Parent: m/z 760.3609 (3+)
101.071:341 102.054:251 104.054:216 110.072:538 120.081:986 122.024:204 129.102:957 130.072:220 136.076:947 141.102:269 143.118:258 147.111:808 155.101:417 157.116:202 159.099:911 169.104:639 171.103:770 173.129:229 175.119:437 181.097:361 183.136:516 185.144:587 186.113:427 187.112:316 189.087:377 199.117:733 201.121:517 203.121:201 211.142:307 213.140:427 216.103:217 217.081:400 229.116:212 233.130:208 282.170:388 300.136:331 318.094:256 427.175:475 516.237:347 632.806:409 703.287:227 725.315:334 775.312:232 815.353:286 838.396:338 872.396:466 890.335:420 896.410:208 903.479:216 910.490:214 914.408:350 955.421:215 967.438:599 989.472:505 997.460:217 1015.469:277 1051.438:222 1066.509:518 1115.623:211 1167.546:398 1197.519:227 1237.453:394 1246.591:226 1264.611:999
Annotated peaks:
| m/z | ion |
|---|---|
| 147.111 | y1 |
| 725.315 | y6 |
| 838.396 | y7 |
| 967.438 | y8 |
| 1066.509 | y9 |
| 1167.546 | y10 |
| 1264.611 | y11 |
| 632.806 | y11++ |
| 217.081 | b2 |
| 516.237 | b5 |
| 815.353 | b8 |
| 914.408 | b9 |
| 1015.469 | b10 |
| 129.102 | y1-H2O |
| 1246.591 | y11-H2O |
| 896.410 | b9-H2O |
| 997.460 | b10-H2O |
| 189.087 | a2 |
| 102.054 | imm(E) |
| 104.054 | imm(M) |
Candidate sequences:
* SEGKNPDSVTPTVELNALC[+45.9877]MK (secure, 99%)
Modifications: methylthio (MMTS) blocking on C19 | Calculated monoisotopic mass: 2278.0643 Da | Precursor error: -1.5 ppm | Intensity explained: 33% | Backbone bonds with an ion: 11 of 20 | Precursor neutral mass: 2278.061 Da | Order taken from the database: S1-E2, G3-N5, P6-S8, N16-M20

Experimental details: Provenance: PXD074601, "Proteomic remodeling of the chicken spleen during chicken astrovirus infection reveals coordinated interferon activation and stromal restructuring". Source organism: Gallus gallus. Sample conditions: strain: specific-pathogen-free White Leghorn; material: spleen; time: 4 days post-infection. The digestion used trypsin. Instrument | Q Exactive.